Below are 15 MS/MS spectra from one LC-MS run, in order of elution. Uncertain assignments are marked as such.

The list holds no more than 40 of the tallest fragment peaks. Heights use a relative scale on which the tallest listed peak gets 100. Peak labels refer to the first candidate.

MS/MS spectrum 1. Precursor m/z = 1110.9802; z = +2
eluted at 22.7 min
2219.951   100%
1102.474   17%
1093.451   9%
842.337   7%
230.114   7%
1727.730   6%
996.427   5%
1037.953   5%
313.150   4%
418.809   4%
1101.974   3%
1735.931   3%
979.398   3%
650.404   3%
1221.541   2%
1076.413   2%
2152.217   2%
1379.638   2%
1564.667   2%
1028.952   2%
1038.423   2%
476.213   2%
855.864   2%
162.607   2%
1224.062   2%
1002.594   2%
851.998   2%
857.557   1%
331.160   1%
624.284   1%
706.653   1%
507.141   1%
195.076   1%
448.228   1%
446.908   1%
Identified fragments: none made
Candidate: unassigned
Neutral mass: 2219.946 Da

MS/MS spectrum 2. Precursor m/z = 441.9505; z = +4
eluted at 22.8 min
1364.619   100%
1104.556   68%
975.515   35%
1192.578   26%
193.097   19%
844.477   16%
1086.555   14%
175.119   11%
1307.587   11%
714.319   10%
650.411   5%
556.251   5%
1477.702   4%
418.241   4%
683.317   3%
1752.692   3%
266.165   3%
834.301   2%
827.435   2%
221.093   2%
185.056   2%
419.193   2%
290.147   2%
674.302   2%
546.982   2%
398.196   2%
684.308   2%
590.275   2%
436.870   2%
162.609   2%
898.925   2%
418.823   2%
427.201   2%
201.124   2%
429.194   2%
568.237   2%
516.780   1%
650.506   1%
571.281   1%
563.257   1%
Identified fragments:
mz,ion
1364.619,y11
1192.578,y9
175.119,y1
1307.587,y10
1477.702,y12
418.241,y3
266.165,y4++
290.147,y2
674.302,y11-NH3++
398.196,y9+++
516.780,y8++
Candidate: DN(deam)GLGDC(cam)SREEIKDR
Posterior probability: 90%
Calculated mass: 1763.7744 Da
Neutral mass: 1763.773 Da
Residues whose order the peaks leave open: D1-G3, S8-E11

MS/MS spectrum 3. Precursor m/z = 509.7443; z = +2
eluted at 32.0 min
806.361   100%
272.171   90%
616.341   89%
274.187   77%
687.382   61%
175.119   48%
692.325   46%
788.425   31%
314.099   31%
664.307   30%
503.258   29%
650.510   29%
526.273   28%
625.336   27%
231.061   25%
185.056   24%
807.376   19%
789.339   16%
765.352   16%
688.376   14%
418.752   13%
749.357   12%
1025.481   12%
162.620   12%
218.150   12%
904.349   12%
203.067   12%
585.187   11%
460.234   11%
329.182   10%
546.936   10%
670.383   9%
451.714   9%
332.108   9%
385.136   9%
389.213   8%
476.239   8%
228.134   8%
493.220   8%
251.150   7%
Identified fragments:
mz,ion
616.341,y5
274.187,y2
687.382,y6
175.119,y1
788.425,y7
314.099,b3-H2O
503.258,y4
231.061,b2
203.067,a2
332.108,b3
385.136,b4-H2O
389.213,y3
228.134,LN internal
Candidate: DDTALNDVR
Posterior probability: 99%
Calculated mass: 1017.4727 Da
Neutral mass: 1017.474 Da
Residues whose order the peaks leave open: none

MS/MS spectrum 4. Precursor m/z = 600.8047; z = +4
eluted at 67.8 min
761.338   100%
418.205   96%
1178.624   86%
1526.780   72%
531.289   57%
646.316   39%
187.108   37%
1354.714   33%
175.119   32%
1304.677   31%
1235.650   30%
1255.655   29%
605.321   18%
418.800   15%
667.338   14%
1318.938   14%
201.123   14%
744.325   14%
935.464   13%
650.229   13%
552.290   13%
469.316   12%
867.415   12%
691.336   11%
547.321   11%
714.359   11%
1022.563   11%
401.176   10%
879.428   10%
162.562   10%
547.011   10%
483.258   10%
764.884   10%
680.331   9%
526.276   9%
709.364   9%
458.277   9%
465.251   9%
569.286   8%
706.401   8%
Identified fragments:
mz,ion
761.338,y6
418.205,y3
1526.780,b13
531.289,y4
646.316,y5
1354.714,b11
175.119,y1
1255.655,b10
744.325,y6-NH3
935.464,b16++
547.321,b5
401.176,y3-NH3
Candidate: KFTGIKHEWQVN(deam)GLDDIQDR
Posterior probability: 90%
Calculated mass: 2399.1870 Da
Neutral mass: 2399.190 Da
Residues whose order the peaks leave open: K1-I5, K6-Q10, N12-G13, Q18-D19

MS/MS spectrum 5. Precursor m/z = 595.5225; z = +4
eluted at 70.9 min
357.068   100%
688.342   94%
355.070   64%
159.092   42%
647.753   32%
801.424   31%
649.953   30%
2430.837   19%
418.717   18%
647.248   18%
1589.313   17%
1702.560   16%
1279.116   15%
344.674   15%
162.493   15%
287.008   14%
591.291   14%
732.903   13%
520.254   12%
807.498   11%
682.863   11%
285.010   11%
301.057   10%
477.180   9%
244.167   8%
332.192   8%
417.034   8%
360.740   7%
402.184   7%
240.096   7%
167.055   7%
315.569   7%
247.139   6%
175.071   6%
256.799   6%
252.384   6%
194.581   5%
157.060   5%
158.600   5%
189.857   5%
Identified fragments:
mz,ion
688.342,y7
159.092,immonium W
801.424,y8
647.248,b12++
344.674,y7++
591.291,y6
520.254,y5
332.192,y3
175.071,b2
157.060,b2-H2O
Candidate: SSESHHGGS(ph)PIHWVLPAGMNAK
Posterior probability: 70%
Next best: SSES(ph)HHGGSPIHWVLPAGMNAK (10%); S(ph)SESHHGGSPIHWVLPAGMNAK (5%)
Positional isomers that this scan does not fully resolve.
Neutral mass: 2378.061 Da

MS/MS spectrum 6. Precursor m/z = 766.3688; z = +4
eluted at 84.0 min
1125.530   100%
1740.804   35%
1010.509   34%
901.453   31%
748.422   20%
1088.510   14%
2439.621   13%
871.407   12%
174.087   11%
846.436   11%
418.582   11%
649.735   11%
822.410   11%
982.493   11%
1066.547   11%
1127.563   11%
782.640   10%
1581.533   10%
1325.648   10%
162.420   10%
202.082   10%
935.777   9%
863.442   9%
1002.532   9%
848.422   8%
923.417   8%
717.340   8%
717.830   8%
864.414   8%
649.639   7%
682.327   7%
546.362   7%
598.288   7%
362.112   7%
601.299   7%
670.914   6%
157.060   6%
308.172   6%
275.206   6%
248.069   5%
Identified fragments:
mz,ion
1125.530,y10
1010.509,y9
748.422,y7
871.407,b9-NH3
174.087,a2
1325.648,y12
202.082,b2
863.442,y8
848.422,y24+++
682.327,b14-NH3++
546.362,y5
598.288,b12++
362.112,b3
308.172,VHA internal
275.206,y2
248.069,SC(cam) internal
Candidate: NSC(cam)GTVGLVHAVANNQDSIDFDSDSALKK
Posterior probability: 90%
Calculated mass: 3061.4411 Da
Neutral mass: 3061.446 Da
Residues whose order the peaks leave open: N1-S2, G4-T5, V6-V12, A13-D17, S18-I19, S23-D24, S25-L27

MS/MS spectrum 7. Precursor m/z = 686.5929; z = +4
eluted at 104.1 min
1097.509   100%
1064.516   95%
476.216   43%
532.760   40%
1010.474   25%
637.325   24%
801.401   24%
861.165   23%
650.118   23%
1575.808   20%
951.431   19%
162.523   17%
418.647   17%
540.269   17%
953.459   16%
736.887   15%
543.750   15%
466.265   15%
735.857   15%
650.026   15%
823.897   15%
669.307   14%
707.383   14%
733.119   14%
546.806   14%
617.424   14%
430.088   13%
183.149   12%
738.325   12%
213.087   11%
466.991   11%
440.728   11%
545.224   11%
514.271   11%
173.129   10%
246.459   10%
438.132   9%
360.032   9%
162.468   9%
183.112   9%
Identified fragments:
mz,ion
1097.509,y10
1064.516,b10
476.216,b9++
532.760,b10++
1010.474,y9
951.431,b9
540.269,y4
953.459,y8
669.307,y5
738.325,b7
Candidate: NN(deam)GHSVQVNIPITATVSGGNLEETYK
Posterior probability: 75%
Next best: N(deam)NGHSVQVNIPITATVSGGNLEETYK (10%)
Positional isomers that this scan does not fully resolve.
Neutral mass: 2742.342 Da

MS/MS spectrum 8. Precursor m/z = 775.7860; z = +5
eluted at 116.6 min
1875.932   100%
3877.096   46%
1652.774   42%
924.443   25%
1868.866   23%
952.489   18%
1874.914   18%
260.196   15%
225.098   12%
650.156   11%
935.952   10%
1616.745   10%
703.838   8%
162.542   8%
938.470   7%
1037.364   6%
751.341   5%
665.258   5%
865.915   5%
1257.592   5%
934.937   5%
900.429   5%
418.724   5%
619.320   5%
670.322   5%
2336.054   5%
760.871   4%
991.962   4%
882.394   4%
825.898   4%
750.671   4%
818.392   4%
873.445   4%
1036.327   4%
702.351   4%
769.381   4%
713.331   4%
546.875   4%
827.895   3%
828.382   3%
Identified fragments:
mz,ion
1875.932,y17
1652.774,b16
924.443,y8
1868.866,b18-H2O
260.196,y2
225.098,b2
703.838,b14-H2O++
938.470,y17++
665.258,PEHADD internal
1257.592,y11
934.937,b18-H2O++
900.429,b17++
619.320,PGVEHV internal
670.322,b6
760.871,b15-NH3++
991.962,b19-NH3++
882.394,b8
818.392,b16-NH3++
873.445,b25+++
769.381,b15++
Candidate: SHTDTKPN(deam)GPTSISLDFSLPGVEHVYGIPEHADDLK
Posterior probability: 90%
Calculated mass: 3873.8697 Da
Neutral mass: 3873.894 Da
Residues whose order the peaks leave open: S1-H2, T3-K6, P7-N8, G9-L15, S18-L19, P20-V25, Y26-I28, P29-D34, L35-K36

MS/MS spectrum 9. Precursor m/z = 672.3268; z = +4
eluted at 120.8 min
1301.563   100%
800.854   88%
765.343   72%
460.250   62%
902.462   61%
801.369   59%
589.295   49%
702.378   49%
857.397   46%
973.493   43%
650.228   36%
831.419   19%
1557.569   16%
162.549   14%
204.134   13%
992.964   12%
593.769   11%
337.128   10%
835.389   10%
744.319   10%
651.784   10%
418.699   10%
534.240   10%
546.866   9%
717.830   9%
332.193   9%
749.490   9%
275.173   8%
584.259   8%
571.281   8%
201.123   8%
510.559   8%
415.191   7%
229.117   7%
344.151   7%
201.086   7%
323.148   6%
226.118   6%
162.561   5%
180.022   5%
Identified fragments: none made
Candidate: unassigned
Neutral mass: 2685.278 Da

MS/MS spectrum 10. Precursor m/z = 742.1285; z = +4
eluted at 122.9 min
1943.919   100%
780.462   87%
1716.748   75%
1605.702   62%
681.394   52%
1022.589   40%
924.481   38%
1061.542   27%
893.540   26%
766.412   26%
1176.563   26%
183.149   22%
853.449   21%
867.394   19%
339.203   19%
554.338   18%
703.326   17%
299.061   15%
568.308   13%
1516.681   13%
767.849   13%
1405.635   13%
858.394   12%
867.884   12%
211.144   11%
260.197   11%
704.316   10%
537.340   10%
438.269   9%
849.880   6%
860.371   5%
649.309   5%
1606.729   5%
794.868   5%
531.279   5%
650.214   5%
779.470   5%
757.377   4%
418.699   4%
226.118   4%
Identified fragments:
mz,ion
1943.919,y18
780.462,b8
1716.748,y16-NH3
1605.702,y15
681.394,b7
1022.589,b10
924.481,y8
1061.542,y9
893.540,b9
766.412,y6
1176.563,y10
183.149,PI-CO internal
853.449,y7
867.394,y16++
339.203,PIQ internal
554.338,y4
703.326,y13++
568.308,b6
1516.681,y14-H2O
767.849,y14++
1405.635,y13
858.394,y16-H2O++
211.144,PI internal
260.197,y2
537.340,PVAGIV internal
438.269,b9-H2O++
531.279,y9++
226.118,b2-H2O
Candidate: DKPVAGIVIEPIQAEGGDN(deam)HASPDFFIK
Posterior probability: 95%
Calculated mass: 2964.4869 Da
Neutral mass: 2964.485 Da
Residues whose order the peaks leave open: D1-G6, P11-I12, G16-D18, P23-D24, I27-K28

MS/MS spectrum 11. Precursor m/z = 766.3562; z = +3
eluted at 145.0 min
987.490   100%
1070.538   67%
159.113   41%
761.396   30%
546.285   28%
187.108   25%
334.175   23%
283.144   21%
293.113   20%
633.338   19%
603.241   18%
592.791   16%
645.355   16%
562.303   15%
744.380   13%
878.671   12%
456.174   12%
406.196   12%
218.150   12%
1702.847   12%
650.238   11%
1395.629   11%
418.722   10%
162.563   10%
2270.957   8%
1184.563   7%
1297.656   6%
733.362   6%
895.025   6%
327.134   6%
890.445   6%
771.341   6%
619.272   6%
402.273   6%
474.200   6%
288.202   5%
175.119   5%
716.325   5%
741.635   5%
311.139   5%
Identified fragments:
mz,ion
987.490,y9
1070.538,y10-H3PO4
159.113,a2
761.396,y7
187.108,b2
334.175,b3
283.144,FY-CO internal
293.113,YE internal
633.338,y6
603.241,FYYE internal
592.791,y11-H3PO4++
562.303,y5
744.380,y7-NH3
456.174,YYE internal
406.196,YEI internal
218.150,y2
1702.847,y15-H3PO4
1395.629,y12
1184.563,y11-H3PO4
1297.656,y12-H3PO4
327.134,YY internal
890.445,y8
771.341,b6-H2O
402.273,y4
474.200,FYY internal
311.139,FY internal
Candidate: SVFYYEILNT(ph)PEQAC(cam)ALAK
Posterior probability: 99%
Calculated mass: 2296.0487 Da
Neutral mass: 2296.047 Da
Residues whose order the peaks leave open: S1-V2, Y4-I7, L8-T10, A16-L17, A18-K19

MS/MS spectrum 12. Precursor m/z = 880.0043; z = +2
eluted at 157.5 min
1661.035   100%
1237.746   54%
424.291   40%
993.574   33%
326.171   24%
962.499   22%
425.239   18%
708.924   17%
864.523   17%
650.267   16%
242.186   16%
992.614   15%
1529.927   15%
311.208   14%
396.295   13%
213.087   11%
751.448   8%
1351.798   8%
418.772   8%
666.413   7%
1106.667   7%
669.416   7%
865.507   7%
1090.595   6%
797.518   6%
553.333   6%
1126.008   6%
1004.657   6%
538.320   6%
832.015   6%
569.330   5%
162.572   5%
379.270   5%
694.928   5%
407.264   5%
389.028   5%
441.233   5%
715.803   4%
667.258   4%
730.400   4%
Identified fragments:
mz,ion
1237.746,y11
424.291,b4-H3PO4
326.171,PDL internal
962.499,b8
425.239,PDLV internal
708.924,b13-H3PO4++
864.523,b8-H3PO4
242.186,b2
992.614,b9-H3PO4
1529.927,b14-H3PO4
311.208,b3-H3PO4
213.087,PD internal
669.416,y6
1090.595,b9
797.518,y7
569.330,PTELK internal
441.233,LPTE internal
Candidate: KLS(ph)LPTELKPDLVLL
Posterior probability: 99%
Calculated mass: 1757.9944 Da
Neutral mass: 1757.994 Da
Residues whose order the peaks leave open: K1-L2, S3-L4, P5-L8, P10-L15

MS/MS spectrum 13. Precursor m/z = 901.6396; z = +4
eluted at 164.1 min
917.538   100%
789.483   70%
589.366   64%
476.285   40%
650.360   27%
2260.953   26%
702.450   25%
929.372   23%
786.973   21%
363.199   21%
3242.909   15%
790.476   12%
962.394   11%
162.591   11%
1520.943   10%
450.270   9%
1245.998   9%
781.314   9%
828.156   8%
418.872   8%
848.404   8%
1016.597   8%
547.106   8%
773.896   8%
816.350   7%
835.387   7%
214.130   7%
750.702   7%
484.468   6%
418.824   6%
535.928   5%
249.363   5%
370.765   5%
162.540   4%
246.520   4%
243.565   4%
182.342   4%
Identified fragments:
mz,ion
917.538,y8
789.483,y7
589.366,y5
476.285,y4
702.450,y6
363.199,y3
450.270,y8-H2O++
214.130,b2
Candidate: RGS(ph)NS(ph)SLC(cam)S(ph)IEEEHRPVYDMVQSILLSTR
Posterior probability: 15%
Next best: RGS(ph)NS(ph)S(ph)LC(cam)SIEEEHRPVYDMVQSILLSTR (15%); RGS(ph)NSS(ph)LC(cam)S(ph)IEEEHRPVYDMVQSILLSTR (15%); RGSNS(ph)S(ph)LC(cam)S(ph)IEEEHRPVYDMVQSILLSTR (10%)
Positional isomers that this scan does not fully resolve.
Neutral mass: 3602.529 Da

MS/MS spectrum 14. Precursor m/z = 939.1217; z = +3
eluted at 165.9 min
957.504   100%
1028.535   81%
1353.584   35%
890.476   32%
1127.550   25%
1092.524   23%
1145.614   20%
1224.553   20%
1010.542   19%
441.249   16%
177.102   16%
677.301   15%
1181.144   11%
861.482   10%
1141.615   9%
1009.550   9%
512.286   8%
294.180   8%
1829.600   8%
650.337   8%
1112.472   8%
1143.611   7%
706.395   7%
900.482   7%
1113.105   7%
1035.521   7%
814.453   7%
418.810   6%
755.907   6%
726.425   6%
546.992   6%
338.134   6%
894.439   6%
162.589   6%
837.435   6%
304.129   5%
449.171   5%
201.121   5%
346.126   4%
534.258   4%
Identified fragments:
mz,ion
957.504,y9
1028.535,y10
1353.584,b12
1127.550,y21++
1224.553,b11
1010.542,y10-H2O
441.249,y3
177.102,a2
1141.615,y11
512.286,y4
294.180,y2
900.482,y8
726.425,y6
449.171,b4
Candidate: GFEDLANQDVIEYGTLAGSSTLAFFK plus a sodium ion in place of a proton (+21.982 Da), site not determined
Posterior probability: 40%
Neutral mass: 2814.343 Da

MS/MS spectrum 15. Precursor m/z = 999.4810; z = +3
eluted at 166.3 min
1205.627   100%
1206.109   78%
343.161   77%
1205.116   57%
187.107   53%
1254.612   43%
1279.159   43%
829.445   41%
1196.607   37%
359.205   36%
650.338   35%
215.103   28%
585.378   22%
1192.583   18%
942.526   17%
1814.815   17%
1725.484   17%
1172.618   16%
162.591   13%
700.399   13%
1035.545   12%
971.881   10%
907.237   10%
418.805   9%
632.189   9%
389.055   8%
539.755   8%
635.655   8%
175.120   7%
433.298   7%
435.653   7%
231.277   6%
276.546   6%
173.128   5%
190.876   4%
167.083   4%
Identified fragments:
mz,ion
1205.627,y21-H3PO4++ isotope
343.161,b3
1205.116,y21-H3PO4++
187.107,a2
829.445,y7
359.205,y3
215.103,b2
585.378,y5
942.526,y8
1172.618,y10
700.399,y6
175.120,y1
Candidate: DVQFPENGWIS(ph)TEKLTELEDLLPSR
Posterior probability: 65%
Next best: DVQFPENGWIST(ph)EKLTELEDLLPSR (25%)
Positional isomers that this scan does not fully resolve.
Neutral mass: 2995.421 Da

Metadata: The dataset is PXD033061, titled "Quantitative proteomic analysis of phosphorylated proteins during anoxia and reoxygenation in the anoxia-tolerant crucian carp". The specimen is from Carassius carassius. The study asks how protein phosphorylation in the brain and liver of the anoxia-tolerant crucian carp changes during anoxia and reoxygenation. Fish were kept 5 days in normoxia, 5 days in anoxia, or 5 days in anoxia followed by 1 day of reoxygenation, and phosphopeptides were quantified label-free. This deposit holds only brain runs. The sample: material: brain; extract: phosphopeptides (TiO2 enrichment). The peptides result from digestion with trypsin. For these measurements the instrument was Q Exactive.